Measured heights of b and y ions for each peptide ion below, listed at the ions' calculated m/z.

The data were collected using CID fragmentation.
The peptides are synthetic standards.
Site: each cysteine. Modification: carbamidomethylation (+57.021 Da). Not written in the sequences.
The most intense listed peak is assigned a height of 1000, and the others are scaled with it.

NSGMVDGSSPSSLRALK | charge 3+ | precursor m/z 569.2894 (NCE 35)
-----
202.0822[120] <b2>
259.1037[100] <b3>
390.1442[130] <b4>
436.2716[10] <y8^2>
479.7876[20] <y9^2>
489.2126[110] <b5>
523.3036[30] <y10^2>
551.8144[420] <y11^2>
604.2396[20] <b6>
609.3279[720] <y12^2>
658.8621[670] <y13^2>
724.3823[240] <y14^2>
748.2930[20] <b8>
752.8931[1000] <y15^2>
796.4091[70] <y16^2>
-----

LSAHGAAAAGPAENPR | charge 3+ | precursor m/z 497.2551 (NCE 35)
-----
272.1605[50] <b3>
340.1797[10] <b8^2>
342.1772[1000] <y6^2>
370.6879[460] <y7^2>
375.6983[120] <b9^2>
386.2146[90] <y3>
404.2090[360] <b10^2>
406.2065[120] <y8^2>
441.7250[20] <y9^2>
452.7354[80] <b11^2>
466.2408[50] <b5>
477.2436[30] <y10^2>
488.2540[210] <b12^2>
515.2573[180] <y4>
537.2780[40] <b6>
552.7753[130] <b13^2>
586.2944[70] <y5>
608.3151[10] <b7>
609.7968[90] <b14^2>
645.3209[20] <y14^2>
679.3522[90] <b8>
683.3471[480] <y6>
740.3686[120] <y7>
750.3893[260] <b9>
807.4108[450] <b10>
811.4057[10] <y8>
-----

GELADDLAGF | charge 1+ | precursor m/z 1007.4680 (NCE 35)
-----
300.1554[20] <b3>
371.1925[20] <b4>
486.2195[130] <b5>
522.2559[20] <y5>
601.2464[80] <b6>
637.2828[30] <y6>
708.3199[50] <y7>
714.3304[360] <b7>
785.3676[1000] <b8>
821.4039[90] <y8>
842.3890[650] <b9>
-----

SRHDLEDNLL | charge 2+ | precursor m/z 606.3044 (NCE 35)
-----
244.1404[10] <b2>
245.1860[20] <y2>
359.2289[10] <y3>
427.1936[20] <b7^2>
484.2150[470] <b8^2>
496.2263[60] <b4>
540.7571[1000] <b9^2>
738.3529[60] <b6>
853.3799[70] <b7>
967.4228[50] <b8>
968.4683[40] <y8>
-----

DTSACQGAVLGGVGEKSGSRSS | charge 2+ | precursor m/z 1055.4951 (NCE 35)
-----
349.1830[10] <y3>
375.1510[10] <b4>
436.2150[10] <y4>
493.2365[80] <y5>
535.1817[20] <b5>
554.2731[20] <y12^2>
580.2686[210] <y6>
610.8151[20] <y13^2>
660.3493[10] <y14^2>
663.2403[20] <b6>
695.8679[10] <y15^2>
708.3635[240] <y7>
720.2617[30] <b7>
724.3786[20] <y16^2>
788.4079[50] <y17^2>
791.2988[90] <b8>
837.4061[70] <y8>
868.4232[150] <y18^2>
890.3672[90] <b9>
894.4276[490] <y9>
903.9418[160] <y19^2>
947.4578[200] <y20^2>
959.4578[130] <b20^2>
993.4960[190] <y10>
997.9816[1000] <y21^2>
1002.9738[170] <b21^2>
1003.4513[170] <b10>
1050.5175[10] <y11>
1060.4728[10] <b11>
1107.5389[940] <y12>
1117.4943[30] <b12>
1216.5626[60] <b13>
1220.6229[830] <y13>
1273.5841[10] <b14>
1319.6914[340] <y14>
1390.7285[120] <y15>
1402.6267[40] <b15>
1447.7500[300] <y16>
1530.7217[20] <b16>
1575.8085[70] <y17>
1617.7537[40] <b17>
1674.7751[10] <b18>
1735.8392[40] <y18>
-----

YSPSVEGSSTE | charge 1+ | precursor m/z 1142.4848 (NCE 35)
-----
609.2362[110] <y6>
663.2985[80] <b6>
708.3046[40] <y7>
720.3199[20] <b7>
807.3519[90] <b8>
892.3894[1000] <y9>
894.3840[100] <b9>
979.4214[20] <y10>
995.4316[120] <b10>
-----

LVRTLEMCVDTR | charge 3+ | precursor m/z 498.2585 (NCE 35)
-----
175.1190[42] <y1>
185.1341[70] <b3^2>
213.1598[56] <b2>
245.6346[56] <y4^2>
276.1666[465] <y2>
292.2000[56] <b5^2>
325.6500[239] <y5^2>
356.7213[169] <b6^2>
369.2609[70] <b3>
391.1936[986] <y3>
422.2415[296] <b7^2>
455.6915[127] <y7^2>
470.3085[85] <b4>
490.2620[1000] <y4>
502.2568[28] <b8^2>
512.2335[14] <y8^2>
551.7910[282] <b9^2>
562.7574[28] <y9^2>
583.3926[113] <b5>
609.3045[394] <b10^2>
640.8079[268] <y10^2>
650.2927[578] <y5>
659.8283[28] <b11^2>
690.3421[56] <y11^2>
712.4352[465] <b6>
781.3331[183] <y6>
843.4757[169] <b7>
910.3757[28] <y7>
1003.5063[42] <b8>
-----

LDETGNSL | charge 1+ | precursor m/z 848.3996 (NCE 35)
-----
333.1768[30] <y3>
358.1609[30] <b3>
390.1983[40] <y4>
459.2086[220] <b4>
491.2460[430] <y5>
516.2300[130] <b5>
620.2886[300] <y6>
630.2729[760] <b6>
717.3050[1000] <b7>
735.3156[70] <y7>
-----

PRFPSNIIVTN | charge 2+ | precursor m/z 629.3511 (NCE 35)
-----
234.1084[360] <y2>
254.1611[30] <b2>
333.1768[150] <y3>
401.2296[60] <b3>
406.7243[160] <b7^2>
446.2609[50] <y4>
463.2664[420] <b8^2>
498.2823[120] <b4>
512.8005[410] <b9^2>
559.3450[30] <y5>
563.3244[730] <b10^2>
580.8248[150] <y10^2>
585.3143[160] <b5>
673.3879[10] <y6>
699.3573[70] <b6>
760.4199[70] <y7>
812.4413[320] <b7>
857.4727[30] <y8>
925.5254[1000] <b8>
1004.5411[70] <y9>
1024.5939[720] <b9>
1125.6415[100] <b10>
-----

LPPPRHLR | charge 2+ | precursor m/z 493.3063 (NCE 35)
-----
175.1190[350] <y1>
211.1441[90] <b2>
288.2030[20] <y2>
291.1852[30] <y4^2>
308.1969[30] <b3>
339.7115[50] <y5^2>
349.7085[30] <b6^2>
388.2379[650] <y6^2>
405.2496[10] <b4>
406.2505[220] <b7^2>
425.2619[190] <y3>
436.7643[1000] <y7^2>
561.3508[50] <b5>
678.4158[240] <y5>
698.4097[90] <b6>
775.4686[430] <y6>
811.4937[410] <b7>
872.5213[20] <y7>
-----